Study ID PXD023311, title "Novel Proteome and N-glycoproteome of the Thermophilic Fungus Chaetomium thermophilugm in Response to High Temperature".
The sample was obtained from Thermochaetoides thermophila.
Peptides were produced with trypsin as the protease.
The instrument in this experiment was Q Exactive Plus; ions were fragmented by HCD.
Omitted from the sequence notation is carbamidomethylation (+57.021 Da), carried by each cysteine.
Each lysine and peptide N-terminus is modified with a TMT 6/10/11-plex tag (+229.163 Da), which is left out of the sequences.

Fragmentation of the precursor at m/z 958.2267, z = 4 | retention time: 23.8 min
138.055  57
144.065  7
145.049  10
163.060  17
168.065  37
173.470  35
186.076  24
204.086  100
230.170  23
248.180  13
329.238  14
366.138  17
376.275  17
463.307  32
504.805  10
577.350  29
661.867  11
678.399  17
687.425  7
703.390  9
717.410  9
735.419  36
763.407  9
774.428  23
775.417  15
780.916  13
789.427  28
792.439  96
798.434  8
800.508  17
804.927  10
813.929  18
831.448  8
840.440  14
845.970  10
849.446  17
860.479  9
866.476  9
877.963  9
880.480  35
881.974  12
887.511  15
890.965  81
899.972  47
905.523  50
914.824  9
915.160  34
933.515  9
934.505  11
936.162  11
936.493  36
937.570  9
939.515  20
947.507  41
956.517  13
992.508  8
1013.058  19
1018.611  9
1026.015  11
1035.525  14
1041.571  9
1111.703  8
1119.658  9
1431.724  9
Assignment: unassigned